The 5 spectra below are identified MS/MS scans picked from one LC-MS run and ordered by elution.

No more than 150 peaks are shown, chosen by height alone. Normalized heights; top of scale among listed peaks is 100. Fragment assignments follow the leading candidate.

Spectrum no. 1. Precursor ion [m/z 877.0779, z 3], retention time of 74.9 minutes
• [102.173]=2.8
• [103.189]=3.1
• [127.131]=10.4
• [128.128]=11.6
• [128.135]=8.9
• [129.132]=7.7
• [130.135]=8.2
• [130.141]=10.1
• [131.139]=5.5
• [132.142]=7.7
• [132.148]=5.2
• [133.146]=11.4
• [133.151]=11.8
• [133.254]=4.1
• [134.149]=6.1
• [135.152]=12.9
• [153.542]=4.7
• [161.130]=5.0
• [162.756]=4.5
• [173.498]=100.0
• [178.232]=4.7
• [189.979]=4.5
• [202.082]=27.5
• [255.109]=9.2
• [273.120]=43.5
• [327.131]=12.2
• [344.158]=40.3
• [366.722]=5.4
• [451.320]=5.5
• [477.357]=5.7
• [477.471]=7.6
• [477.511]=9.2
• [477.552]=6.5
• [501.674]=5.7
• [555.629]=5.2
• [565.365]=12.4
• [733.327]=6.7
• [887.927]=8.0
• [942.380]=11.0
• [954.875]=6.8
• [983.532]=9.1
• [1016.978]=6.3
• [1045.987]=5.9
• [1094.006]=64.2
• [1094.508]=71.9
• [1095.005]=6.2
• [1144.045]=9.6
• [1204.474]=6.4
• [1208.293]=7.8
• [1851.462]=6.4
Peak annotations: 451.320 (y1); 565.365 (y2); 983.532 (y6); 887.927 (y12²⁺); 1016.978 (y14²⁺); 1094.006 (y16²⁺); 202.082 (b2); 273.120 (b3); 344.158 (b4); 255.109 (b3-H2O); 327.131 (b4-NH3); 127.131 (reporter ion); 128.128 (reporter ion); 128.135 (reporter ion); 129.132 (reporter ion); 130.135 (reporter ion); 130.141 (reporter ion); 131.139 (reporter ion); 132.142 (reporter ion); 132.148 (reporter ion); 133.146 (reporter ion); 133.151 (reporter ion); 134.149 (reporter ion); 135.152 (reporter ion); 1094.508 (y16²⁺ iso1); 1095.005 (y16²⁺ iso2)
Putative IDs:
- NSAAVPGEEEREDFDTSTENK(tmtpro) (confidence 0.90)

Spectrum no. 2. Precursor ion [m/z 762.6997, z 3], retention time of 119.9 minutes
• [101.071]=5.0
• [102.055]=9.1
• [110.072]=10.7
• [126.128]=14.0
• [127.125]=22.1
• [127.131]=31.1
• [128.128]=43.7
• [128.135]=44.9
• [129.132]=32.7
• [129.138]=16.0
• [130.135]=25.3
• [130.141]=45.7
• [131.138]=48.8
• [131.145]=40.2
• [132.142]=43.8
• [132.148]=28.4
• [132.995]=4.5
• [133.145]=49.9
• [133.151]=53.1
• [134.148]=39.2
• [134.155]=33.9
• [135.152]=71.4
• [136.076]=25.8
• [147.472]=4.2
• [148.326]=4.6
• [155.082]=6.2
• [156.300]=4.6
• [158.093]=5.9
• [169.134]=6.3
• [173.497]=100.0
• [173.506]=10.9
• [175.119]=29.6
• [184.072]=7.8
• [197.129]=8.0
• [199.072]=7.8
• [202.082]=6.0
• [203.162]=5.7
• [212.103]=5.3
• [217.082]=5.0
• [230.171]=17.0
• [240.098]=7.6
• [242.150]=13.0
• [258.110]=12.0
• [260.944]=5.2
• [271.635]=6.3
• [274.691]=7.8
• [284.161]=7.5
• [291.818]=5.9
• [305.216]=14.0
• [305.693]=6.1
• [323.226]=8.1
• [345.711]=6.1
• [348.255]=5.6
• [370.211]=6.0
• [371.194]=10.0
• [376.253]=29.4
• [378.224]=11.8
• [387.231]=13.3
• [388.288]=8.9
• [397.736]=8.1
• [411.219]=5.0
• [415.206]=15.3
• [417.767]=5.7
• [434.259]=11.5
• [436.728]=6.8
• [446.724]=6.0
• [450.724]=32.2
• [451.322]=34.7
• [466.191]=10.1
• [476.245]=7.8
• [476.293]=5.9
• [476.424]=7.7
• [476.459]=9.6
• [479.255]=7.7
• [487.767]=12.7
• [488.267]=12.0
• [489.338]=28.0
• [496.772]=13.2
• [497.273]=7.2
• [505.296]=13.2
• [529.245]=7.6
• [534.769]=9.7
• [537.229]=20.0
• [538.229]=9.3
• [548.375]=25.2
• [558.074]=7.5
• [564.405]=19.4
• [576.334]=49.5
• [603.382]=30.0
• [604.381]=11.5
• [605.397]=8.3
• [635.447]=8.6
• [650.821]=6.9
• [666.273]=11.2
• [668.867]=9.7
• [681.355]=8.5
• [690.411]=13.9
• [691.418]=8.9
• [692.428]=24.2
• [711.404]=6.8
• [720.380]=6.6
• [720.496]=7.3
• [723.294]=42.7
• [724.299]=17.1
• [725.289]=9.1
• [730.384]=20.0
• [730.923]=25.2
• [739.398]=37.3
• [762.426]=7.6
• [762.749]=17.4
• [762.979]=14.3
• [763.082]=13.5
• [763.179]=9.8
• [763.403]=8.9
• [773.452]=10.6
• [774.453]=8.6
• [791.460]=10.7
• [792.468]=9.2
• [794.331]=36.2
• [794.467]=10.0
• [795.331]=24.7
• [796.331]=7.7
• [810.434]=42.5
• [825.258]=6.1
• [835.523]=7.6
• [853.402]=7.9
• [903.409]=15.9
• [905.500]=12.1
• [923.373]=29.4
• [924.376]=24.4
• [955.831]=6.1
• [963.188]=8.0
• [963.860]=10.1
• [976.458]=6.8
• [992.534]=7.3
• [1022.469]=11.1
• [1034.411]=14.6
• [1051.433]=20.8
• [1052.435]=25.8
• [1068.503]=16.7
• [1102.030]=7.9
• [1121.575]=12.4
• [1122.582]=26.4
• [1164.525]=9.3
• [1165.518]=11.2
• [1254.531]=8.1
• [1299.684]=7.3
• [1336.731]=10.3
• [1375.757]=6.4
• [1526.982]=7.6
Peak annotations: 175.119 (y1); 466.191 (y3); 537.229 (y4); 666.273 (y5); 723.294 (y6); 794.331 (y7); 923.373 (y8); 1051.433 (y9); 1164.525 (y10); 376.253 (b1); 489.338 (b2); 603.382 (b3); 690.411 (b4); 791.460 (b5); 905.500 (b6); 992.534 (b7); 1121.575 (b8); 158.093 (y1-NH3); 1034.411 (y9-NH3); 773.452 (b5-H2O); 348.255 (a1); 240.098 (EAG-H2O internal); 258.110 (EAG internal); 371.194 (ELQ internal); 101.071 (imm Q); 102.055 (imm E); 305.216 (intact tag); 126.128 (reporter ion); 127.125 (reporter ion); 127.131 (reporter ion); 128.128 (reporter ion); 128.135 (reporter ion); 129.132 (reporter ion); 129.138 (reporter ion); 130.135 (reporter ion); 130.141 (reporter ion); 131.138 (reporter ion); 131.145 (reporter ion); 132.142 (reporter ion); 132.148 (reporter ion); 133.145 (reporter ion); 133.151 (reporter ion); 134.148 (reporter ion); 134.155 (reporter ion); 135.152 (reporter ion); 538.229 (y4 iso1); 604.381 (b3 iso1); 691.418 (b4 iso1); 724.299 (y6 iso1); 774.453 (b5-H2O iso1); 792.468 (b5 iso1); 795.331 (y7 iso1); 796.331 (y7 iso2); 924.376 (y8 iso1); 1052.435 (y9 iso1); 1122.582 (b8 iso1); 1165.518 (y10 iso1)
Putative IDs:
- (tmtpro)-ALNSTNSELQEAGEAC(cam)MR with an M+1 precursor (confidence 0.99)

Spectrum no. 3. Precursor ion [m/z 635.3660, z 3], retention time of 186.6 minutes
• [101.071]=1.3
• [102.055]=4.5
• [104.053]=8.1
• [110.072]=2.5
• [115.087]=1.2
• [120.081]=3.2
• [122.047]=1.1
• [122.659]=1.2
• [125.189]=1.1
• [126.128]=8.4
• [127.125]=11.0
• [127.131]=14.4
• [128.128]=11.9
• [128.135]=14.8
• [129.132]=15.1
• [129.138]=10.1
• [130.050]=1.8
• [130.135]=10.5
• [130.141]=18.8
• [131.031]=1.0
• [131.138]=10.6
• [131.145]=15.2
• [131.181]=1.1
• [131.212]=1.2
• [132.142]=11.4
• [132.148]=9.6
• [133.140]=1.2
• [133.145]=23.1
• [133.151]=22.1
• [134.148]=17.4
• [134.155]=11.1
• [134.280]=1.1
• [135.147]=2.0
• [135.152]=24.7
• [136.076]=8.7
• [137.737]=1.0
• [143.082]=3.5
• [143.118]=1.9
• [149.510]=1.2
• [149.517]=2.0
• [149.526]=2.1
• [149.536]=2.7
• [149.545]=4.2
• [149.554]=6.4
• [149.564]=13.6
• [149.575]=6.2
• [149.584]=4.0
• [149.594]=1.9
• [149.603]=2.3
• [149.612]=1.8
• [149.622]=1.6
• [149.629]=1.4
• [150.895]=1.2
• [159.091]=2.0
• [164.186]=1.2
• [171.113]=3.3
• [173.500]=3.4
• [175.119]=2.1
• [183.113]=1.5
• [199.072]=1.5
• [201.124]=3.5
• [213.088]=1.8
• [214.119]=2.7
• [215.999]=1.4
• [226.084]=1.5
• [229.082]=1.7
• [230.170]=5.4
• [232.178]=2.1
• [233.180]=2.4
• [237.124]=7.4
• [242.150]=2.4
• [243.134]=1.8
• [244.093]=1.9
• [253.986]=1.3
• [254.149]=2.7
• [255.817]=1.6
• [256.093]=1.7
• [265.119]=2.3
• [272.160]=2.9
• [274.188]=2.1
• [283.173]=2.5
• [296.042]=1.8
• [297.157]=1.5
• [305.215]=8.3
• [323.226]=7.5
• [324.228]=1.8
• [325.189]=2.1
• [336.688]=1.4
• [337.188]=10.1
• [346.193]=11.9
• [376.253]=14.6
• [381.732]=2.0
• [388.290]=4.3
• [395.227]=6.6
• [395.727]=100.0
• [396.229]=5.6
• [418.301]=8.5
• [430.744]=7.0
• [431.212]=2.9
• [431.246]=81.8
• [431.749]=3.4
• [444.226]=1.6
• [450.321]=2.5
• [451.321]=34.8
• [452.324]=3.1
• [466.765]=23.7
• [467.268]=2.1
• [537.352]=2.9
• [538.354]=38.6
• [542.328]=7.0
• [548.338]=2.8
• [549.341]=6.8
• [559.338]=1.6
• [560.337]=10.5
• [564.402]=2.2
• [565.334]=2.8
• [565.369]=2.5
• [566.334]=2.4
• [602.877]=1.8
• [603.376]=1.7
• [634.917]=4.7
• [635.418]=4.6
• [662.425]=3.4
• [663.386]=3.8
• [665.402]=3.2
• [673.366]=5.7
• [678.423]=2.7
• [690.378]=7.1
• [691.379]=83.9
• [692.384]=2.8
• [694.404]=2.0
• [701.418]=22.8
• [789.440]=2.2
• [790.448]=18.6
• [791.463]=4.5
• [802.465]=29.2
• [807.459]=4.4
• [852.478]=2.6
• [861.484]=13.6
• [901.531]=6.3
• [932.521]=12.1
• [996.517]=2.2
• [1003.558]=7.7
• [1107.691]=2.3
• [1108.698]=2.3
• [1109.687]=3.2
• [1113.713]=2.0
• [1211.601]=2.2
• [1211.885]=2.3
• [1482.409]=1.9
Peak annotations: 451.321 (y1); 538.354 (y2); 701.418 (y3); 802.465 (y4); 901.531 (y5); 376.253 (b1); 560.337 (b3); 691.379 (b4); 790.448 (b5); 861.484 (b6); 932.521 (b7); 1003.558 (b8); 542.328 (b3-H2O); 673.366 (b4-H2O); 663.386 (a4); 214.119 (AAA internal); 242.150 (VAA internal); 254.149 (AVT-H2O internal); 272.160 (AVT internal); 104.053 (imm M); 136.076 (imm Y); 305.215 (intact tag); 126.128 (reporter ion); 127.125 (reporter ion); 127.131 (reporter ion); 128.128 (reporter ion); 128.135 (reporter ion); 129.132 (reporter ion); 129.138 (reporter ion); 130.135 (reporter ion); 130.141 (reporter ion); 131.138 (reporter ion); 131.145 (reporter ion); 132.142 (reporter ion); 132.148 (reporter ion); 133.140 (reporter ion); 133.145 (reporter ion); 133.151 (reporter ion); 134.148 (reporter ion); 134.155 (reporter ion); 135.147 (reporter ion); 135.152 (reporter ion); 452.324 (y1 iso1); 692.384 (b4 iso1)
Putative IDs:
- (tmtpro)-APSMVAAAVTYSK(tmtpro) (confidence 0.99)

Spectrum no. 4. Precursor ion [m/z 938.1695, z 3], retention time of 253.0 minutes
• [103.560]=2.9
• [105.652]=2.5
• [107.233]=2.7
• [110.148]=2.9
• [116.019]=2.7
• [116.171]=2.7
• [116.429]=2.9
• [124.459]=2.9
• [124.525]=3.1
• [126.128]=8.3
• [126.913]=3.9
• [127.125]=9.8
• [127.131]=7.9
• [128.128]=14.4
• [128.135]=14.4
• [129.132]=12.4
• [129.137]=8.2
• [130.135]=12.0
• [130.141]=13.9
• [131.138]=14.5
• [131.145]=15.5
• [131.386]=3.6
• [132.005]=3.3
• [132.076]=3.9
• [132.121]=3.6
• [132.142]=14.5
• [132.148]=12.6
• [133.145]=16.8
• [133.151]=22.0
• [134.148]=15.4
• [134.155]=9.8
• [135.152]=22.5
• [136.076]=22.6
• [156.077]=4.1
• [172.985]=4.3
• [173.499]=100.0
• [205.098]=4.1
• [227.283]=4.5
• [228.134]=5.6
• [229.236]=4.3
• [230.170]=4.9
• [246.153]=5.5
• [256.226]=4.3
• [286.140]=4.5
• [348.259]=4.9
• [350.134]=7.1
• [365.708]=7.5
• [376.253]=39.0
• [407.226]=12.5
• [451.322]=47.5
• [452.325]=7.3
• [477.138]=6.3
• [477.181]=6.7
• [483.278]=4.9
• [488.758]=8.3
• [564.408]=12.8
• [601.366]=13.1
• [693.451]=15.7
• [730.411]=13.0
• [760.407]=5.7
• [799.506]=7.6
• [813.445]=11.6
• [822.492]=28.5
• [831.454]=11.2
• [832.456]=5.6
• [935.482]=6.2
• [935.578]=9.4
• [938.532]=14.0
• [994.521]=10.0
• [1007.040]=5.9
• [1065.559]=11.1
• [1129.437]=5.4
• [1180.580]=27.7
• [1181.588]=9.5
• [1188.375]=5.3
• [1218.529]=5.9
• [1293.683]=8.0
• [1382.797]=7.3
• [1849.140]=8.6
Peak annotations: 451.322 (y1); 564.408 (y2); 693.451 (y3); 822.492 (y4); 935.578 (y5); 376.253 (b1); 601.366 (b3); 730.411 (b4); 831.454 (b5); 994.521 (b6); 1065.559 (b7); 1180.580 (b8); 813.445 (b5-H2O); 348.259 (a1); 228.134 (IGG internal); 286.140 (DIG internal); 350.134 (YAD internal); 136.076 (imm Y); 126.128 (reporter ion); 127.125 (reporter ion); 127.131 (reporter ion); 128.128 (reporter ion); 128.135 (reporter ion); 129.132 (reporter ion); 129.137 (reporter ion); 130.135 (reporter ion); 130.141 (reporter ion); 131.138 (reporter ion); 131.145 (reporter ion); 132.142 (reporter ion); 132.148 (reporter ion); 133.145 (reporter ion); 133.151 (reporter ion); 134.148 (reporter ion); 134.155 (reporter ion); 135.152 (reporter ion); 452.325 (y1 iso1); 832.456 (b5 iso1); 1181.588 (b8 iso1)
Putative IDs:
- (tmtpro)-APQETYADIGGLDNQIQ(deam)EIK(tmtpro) (confidence 0.99)

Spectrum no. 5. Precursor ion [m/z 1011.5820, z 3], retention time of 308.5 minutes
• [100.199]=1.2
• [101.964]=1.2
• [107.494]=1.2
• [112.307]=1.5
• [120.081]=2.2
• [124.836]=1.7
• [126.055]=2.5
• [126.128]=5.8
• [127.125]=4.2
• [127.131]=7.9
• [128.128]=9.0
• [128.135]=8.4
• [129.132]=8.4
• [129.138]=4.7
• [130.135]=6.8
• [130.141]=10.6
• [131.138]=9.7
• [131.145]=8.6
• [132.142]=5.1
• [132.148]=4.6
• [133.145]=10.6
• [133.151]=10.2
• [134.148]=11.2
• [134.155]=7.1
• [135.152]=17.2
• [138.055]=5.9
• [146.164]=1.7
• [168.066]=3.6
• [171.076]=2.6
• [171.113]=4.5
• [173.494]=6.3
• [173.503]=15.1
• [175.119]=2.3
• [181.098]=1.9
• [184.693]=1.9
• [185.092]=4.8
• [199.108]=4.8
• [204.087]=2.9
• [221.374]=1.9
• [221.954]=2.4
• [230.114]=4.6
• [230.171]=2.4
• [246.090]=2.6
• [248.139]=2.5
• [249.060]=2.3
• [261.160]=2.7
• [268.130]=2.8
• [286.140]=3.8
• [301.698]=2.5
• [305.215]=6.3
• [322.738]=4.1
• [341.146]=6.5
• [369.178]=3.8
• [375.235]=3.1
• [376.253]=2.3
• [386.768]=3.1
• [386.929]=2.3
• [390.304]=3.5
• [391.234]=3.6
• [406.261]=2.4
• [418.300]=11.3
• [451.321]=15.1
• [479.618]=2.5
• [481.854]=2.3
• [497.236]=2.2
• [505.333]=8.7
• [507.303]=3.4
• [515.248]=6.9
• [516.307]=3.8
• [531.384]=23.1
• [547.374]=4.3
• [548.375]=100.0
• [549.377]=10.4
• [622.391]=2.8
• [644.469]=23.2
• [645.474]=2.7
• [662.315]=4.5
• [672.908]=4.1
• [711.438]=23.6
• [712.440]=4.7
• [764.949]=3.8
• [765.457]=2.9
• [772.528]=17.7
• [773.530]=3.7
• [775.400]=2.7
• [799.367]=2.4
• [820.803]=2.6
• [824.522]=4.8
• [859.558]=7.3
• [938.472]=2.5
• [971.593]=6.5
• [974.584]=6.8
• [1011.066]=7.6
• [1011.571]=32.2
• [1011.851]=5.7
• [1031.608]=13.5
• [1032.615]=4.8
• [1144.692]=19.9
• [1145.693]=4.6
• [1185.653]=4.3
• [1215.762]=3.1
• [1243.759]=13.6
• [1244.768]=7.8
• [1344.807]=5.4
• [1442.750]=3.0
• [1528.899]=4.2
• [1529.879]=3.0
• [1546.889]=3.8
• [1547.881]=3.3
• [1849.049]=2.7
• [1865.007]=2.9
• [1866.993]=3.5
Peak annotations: 451.321 (y1); 548.375 (y2); 711.438 (y3); 824.522 (y4); 971.593 (y5); 418.300 (b1); 531.384 (b2); 644.469 (b3); 772.528 (b4); 859.558 (b5); 974.584 (b6); 1031.608 (b7); 1144.692 (b8); 1243.759 (b9); 1344.807 (b10); 1528.899 (b12-H2O); 1529.879 (b12-NH3); 390.304 (a1); 1215.762 (a9); 171.113 (GL internal); 181.098 (TP-H2O internal); 199.108 (TP internal); 230.114 (TQ internal); 261.160 (FL internal); 286.140 (N(deam)GL internal); 515.248 (PTSTQ internal); 662.315 (PTSTQF internal); 120.081 (imm F); 305.215 (intact tag); 126.128 (reporter ion); 127.125 (reporter ion); 127.131 (reporter ion); 128.128 (reporter ion); 128.135 (reporter ion); 129.132 (reporter ion); 129.138 (reporter ion); 130.135 (reporter ion); 130.141 (reporter ion); 131.138 (reporter ion); 131.145 (reporter ion); 132.142 (reporter ion); 132.148 (reporter ion); 133.145 (reporter ion); 133.151 (reporter ion); 134.148 (reporter ion); 134.155 (reporter ion); 135.152 (reporter ion); 549.377 (y2 iso1); 645.474 (b3 iso1); 712.440 (y3 iso1); 773.530 (b4 iso1); 1032.615 (b7 iso1); 1145.693 (b8 iso1); 1244.768 (b9 iso1)
Putative IDs:
- (tmtpro)-LIIQSN(deam)GLVTTTPTSTQFLYPK(tmtpro) with an M+1 precursor (confidence 0.90)

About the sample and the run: The material is from Mus musculus. Enzymatic digestion was performed using trypsin. Instrument: Orbitrap Fusion (fragmentation by HCD).